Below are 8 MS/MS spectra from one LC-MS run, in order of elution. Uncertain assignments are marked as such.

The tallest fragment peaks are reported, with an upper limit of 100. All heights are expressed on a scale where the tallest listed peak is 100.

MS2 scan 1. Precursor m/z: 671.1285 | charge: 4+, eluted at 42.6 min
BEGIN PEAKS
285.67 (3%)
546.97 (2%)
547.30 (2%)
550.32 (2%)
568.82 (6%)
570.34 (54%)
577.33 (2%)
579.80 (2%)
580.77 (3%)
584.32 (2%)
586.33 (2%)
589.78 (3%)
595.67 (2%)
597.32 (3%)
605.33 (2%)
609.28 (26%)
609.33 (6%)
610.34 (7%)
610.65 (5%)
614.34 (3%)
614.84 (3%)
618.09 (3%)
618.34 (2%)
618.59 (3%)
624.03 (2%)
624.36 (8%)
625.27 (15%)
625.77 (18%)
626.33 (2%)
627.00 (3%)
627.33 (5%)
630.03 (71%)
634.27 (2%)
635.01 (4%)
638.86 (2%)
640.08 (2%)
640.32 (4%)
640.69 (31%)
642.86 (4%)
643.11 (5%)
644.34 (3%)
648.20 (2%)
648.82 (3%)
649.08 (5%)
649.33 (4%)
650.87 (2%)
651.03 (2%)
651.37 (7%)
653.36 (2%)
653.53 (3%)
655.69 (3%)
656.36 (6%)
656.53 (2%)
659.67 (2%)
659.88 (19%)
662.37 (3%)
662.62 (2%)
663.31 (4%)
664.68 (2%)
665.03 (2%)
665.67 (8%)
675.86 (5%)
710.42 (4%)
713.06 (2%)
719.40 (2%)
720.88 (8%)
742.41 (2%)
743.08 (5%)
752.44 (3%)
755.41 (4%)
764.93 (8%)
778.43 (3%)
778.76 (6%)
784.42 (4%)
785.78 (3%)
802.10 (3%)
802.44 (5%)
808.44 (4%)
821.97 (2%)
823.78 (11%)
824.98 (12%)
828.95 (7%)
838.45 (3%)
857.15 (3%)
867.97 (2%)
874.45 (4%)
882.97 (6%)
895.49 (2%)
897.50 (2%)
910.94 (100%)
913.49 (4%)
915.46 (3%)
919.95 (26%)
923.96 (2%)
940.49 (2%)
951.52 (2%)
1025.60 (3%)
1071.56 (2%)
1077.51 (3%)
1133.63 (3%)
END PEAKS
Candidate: IVDKALQEKQSAIVRAQGEAQSAKL
Est. probability: 70%
Precursor neutral mass: 2680.485 Da
Peak identities:
- y23(3+), 823.78
- y15(2+), 764.93
- y16(2+), 828.95
- b12(2+), 656.36
- b10-NH3(2+), 568.82
- y24(4+) iso1, 643.11
- y24(4+), 642.86
- b21(3+), 755.41
- b22(3+), 784.42
- y23(4+) iso2, 618.59
- b9, 1025.60
- y23(4+), 618.09
- b8, 897.50
- y23(4+) iso1, 618.34
- b10(2+), 577.33
- y17(3+), 595.67

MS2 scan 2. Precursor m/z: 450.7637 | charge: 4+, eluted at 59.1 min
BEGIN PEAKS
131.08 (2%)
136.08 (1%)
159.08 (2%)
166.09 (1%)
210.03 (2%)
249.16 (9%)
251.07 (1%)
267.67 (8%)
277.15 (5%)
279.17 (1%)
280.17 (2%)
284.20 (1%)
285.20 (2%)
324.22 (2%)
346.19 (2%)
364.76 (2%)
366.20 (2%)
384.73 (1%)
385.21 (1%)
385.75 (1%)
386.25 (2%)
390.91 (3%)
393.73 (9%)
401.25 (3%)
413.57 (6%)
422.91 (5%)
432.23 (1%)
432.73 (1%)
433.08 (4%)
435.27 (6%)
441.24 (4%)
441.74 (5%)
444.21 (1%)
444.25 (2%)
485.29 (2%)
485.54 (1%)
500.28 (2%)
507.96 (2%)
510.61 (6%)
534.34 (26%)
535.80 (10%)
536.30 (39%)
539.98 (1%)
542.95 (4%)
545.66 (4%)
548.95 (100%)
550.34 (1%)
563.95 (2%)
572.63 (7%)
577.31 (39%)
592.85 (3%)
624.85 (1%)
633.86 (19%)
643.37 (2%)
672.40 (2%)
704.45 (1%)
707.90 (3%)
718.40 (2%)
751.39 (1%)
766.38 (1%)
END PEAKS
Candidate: INTAKKDEVPGIVRLF
Est. probability: 85%
Alternative assignments: AERLLVLEGDGLVRLF (5%)
PTMs: none
Monoisotopic mass: 1799.0305 Da
Bonds covered: 7 of 15
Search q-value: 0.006
Protein match: PUM-HD domain-containing protein (CHLRE_12g528950v5, A0A2K3D4N6)
Precursor neutral mass: 1799.026 Da
Peak identities for the first candidate:
- b11(2+), 577.31
- y4, 534.34
- b12(2+), 633.86
- y4(2+), 267.67
- y3, 435.27
- b12(3+), 422.91
- b8-H2O(2+), 441.74
- b15(3+), 545.66
- y7(2+), 401.25
- b9(2+), 500.28
- y5(2+), 324.22
- b14(3+), 507.96
- b10(3+), 366.20
- b11(3+), 385.21
- y2, 279.17
- y6, 704.45
- b12-H2O(2+), 624.85
- y1, 166.09

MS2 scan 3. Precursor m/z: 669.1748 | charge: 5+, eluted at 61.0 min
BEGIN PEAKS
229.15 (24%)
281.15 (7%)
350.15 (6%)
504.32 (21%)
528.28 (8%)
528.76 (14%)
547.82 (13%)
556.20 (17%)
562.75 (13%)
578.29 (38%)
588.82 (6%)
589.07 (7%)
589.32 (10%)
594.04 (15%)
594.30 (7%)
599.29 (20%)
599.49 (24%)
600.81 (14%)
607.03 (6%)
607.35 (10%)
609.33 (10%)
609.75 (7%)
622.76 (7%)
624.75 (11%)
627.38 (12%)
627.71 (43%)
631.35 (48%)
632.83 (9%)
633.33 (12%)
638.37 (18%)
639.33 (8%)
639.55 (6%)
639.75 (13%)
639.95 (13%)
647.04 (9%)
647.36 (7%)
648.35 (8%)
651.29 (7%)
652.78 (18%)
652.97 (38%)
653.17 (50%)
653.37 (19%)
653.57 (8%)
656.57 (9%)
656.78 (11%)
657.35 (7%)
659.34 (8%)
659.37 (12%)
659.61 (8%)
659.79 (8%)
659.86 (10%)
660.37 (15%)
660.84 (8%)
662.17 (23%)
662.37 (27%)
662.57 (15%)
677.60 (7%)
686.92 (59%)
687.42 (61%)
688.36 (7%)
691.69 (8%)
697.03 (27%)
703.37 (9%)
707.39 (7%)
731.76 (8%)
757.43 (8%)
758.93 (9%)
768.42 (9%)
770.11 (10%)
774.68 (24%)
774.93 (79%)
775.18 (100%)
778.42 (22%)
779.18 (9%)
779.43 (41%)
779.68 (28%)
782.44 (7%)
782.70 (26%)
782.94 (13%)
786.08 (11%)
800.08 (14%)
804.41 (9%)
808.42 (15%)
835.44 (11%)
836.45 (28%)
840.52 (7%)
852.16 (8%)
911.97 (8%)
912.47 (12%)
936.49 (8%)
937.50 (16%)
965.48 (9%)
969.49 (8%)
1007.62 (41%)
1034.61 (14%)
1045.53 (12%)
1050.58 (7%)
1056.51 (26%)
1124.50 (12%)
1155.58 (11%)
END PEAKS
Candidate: none found
Precursor neutral mass: 3340.838 Da

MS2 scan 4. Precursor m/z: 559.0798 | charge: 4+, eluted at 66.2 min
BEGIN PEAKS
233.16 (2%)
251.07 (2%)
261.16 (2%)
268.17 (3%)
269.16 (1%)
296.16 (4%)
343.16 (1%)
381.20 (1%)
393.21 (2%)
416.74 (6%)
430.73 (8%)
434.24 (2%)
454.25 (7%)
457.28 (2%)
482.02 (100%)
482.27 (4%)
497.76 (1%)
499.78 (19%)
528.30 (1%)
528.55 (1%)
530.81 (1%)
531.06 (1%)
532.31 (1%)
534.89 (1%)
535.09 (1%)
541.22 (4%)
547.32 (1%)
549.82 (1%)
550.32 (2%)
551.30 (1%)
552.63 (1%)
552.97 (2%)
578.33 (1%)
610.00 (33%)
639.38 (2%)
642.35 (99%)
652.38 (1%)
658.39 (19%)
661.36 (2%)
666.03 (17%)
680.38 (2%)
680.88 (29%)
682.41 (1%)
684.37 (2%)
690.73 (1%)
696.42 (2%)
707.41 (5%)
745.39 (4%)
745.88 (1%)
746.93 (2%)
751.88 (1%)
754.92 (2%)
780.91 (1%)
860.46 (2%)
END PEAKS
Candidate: LIDTAVKTASTGYIQRRLVK
Est. probability: 35%
Alternative assignments: IFGPSKLPELGKSLGKTVKSF (10%)
Precursor neutral mass: 2232.290 Da
Peak identities for the first candidate:
- y19(3+), 707.41
- y13(2+), 746.93
- b9(2+), 457.28
- b13(2+), 661.36
- y12(2+), 696.42
- y11-NH3(2+), 652.38
- b11(2+), 551.30

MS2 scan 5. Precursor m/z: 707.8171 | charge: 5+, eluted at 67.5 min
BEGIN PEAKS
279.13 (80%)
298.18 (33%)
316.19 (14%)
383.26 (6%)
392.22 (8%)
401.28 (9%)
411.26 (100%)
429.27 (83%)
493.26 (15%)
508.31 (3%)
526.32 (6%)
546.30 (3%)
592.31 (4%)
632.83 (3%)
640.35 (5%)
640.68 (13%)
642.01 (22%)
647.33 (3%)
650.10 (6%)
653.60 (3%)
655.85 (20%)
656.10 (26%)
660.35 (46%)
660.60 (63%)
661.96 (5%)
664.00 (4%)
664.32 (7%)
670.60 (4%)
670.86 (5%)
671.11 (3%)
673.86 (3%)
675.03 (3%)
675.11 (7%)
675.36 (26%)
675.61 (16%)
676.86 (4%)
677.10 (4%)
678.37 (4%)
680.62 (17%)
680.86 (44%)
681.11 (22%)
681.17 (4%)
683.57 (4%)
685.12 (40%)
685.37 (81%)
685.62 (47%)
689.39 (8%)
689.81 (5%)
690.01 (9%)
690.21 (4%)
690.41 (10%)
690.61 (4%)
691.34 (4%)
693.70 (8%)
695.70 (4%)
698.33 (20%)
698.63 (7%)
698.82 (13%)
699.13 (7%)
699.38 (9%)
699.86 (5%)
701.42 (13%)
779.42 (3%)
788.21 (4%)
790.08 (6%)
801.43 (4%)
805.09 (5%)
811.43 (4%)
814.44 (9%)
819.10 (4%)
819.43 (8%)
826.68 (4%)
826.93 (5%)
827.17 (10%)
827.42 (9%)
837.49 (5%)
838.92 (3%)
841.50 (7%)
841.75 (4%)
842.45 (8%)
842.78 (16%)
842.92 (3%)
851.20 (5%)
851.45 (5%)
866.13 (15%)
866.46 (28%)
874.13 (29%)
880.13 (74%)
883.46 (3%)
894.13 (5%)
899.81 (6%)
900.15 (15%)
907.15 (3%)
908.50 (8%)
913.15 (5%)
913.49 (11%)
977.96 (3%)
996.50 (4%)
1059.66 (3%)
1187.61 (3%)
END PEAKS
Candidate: none found
Precursor neutral mass: 3534.049 Da

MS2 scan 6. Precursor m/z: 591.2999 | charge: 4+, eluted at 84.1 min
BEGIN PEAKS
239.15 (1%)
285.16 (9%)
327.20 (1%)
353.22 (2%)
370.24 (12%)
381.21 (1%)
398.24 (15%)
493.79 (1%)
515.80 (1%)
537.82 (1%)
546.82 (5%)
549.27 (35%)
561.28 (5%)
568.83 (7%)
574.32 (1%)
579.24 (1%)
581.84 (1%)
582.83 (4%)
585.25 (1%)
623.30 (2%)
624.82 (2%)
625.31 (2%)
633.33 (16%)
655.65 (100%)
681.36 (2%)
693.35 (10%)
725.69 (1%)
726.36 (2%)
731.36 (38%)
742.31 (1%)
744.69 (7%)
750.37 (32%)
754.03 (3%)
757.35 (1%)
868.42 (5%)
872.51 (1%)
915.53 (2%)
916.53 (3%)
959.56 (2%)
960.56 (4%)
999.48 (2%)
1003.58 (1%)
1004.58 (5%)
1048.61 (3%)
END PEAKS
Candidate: IGNLPADIAERDVRDEFERF
Est. probability: 90%
PTMs: none
Monoisotopic mass: 2361.1713 Da
Bonds covered: 7 of 19
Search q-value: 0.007
Protein match: Uncharacterized protein (CHLRE_09g408200v5, A8J4I2)
Precursor neutral mass: 2361.170 Da
Peak identities:
- y16(3+), 655.65
- y18(3+), 731.36
- y8(2+), 549.27
- y19(3+), 750.37
- b12(2+), 633.33
- b4, 398.24
- a4, 370.24
- y17(3+), 693.35
- b3, 285.16
- y13(3+), 561.28
- y15(3+), 623.30
- b12-NH3(2+) iso1, 625.31
- b12-NH3(2+), 624.82
- b7, 681.36
- b4-NH3, 381.21

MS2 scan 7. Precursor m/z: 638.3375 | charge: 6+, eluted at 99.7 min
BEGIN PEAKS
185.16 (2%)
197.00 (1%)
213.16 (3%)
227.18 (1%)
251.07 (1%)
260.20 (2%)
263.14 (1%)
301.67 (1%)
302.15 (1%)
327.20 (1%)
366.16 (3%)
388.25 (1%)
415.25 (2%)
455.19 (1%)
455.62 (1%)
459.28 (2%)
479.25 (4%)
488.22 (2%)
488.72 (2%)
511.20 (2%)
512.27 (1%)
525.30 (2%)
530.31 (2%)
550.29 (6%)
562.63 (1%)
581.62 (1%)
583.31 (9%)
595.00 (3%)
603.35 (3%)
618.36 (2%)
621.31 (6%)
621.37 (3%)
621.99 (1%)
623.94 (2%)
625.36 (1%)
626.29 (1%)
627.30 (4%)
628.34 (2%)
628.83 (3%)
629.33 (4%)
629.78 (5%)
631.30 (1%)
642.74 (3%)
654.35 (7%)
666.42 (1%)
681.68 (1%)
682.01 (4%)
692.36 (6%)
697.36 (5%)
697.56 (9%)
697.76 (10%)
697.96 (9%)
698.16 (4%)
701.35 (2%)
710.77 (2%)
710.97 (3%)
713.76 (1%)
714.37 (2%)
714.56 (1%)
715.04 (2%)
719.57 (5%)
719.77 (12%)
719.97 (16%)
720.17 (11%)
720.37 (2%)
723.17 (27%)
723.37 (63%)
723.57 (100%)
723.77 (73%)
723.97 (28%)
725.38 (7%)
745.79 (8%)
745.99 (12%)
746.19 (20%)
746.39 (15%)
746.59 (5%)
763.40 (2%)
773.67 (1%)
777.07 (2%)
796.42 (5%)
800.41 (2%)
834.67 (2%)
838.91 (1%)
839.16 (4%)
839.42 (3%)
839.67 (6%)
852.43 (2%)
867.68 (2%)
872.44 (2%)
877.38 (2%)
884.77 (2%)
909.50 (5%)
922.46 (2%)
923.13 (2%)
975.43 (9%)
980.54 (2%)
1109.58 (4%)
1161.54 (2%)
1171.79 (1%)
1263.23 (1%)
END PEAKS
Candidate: unidentified
Precursor neutral mass: 3823.981 Da

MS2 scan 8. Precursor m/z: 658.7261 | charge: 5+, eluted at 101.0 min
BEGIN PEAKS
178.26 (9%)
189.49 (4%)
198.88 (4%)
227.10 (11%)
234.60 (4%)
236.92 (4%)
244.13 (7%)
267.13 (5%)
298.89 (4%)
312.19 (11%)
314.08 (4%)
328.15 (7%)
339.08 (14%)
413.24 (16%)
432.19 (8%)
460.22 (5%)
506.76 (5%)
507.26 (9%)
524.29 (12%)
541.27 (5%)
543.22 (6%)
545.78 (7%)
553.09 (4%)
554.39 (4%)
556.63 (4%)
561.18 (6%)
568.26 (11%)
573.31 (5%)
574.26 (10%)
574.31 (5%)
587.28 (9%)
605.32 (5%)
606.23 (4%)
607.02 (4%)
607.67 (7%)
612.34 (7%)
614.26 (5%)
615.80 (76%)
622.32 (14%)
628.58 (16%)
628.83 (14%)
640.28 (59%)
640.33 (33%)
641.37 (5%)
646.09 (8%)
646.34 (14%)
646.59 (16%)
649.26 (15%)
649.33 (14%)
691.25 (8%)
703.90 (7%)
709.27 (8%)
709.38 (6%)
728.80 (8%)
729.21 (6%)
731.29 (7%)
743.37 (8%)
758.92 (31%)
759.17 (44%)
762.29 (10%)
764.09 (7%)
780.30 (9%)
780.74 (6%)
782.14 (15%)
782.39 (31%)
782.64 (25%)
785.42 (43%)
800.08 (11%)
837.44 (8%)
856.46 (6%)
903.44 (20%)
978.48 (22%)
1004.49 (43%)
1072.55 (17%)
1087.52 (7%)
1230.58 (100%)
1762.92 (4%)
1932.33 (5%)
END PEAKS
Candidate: no reliable match
Precursor neutral mass: 3288.594 Da

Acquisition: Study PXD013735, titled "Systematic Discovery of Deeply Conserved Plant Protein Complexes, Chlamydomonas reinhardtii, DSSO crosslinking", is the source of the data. The sample was prepared from Chlamydomonas reinhardtii. Co-fractionation and crosslinking mass spectrometry to discover conserved protein complexes in Chlamydomonas reinhardtii. A native cell extract was separated by size exclusion chromatography. Each fraction was crosslinked with DSSO and digested with trypsin or chymotrypsin, and each digest was run twice. Recorded for this sample: run type: fraction series; strain: UTEX 90; material: whole-cell native extract; treatment: DSSO crosslinking (0.5 mM, 1 hour); extract: size exclusion chromatography fraction of native extract; fraction: SEC fraction 6. Peptides were produced with chymotrypsin as the protease. Precursors were fragmented using CID; instrument: Orbitrap Fusion Lumos.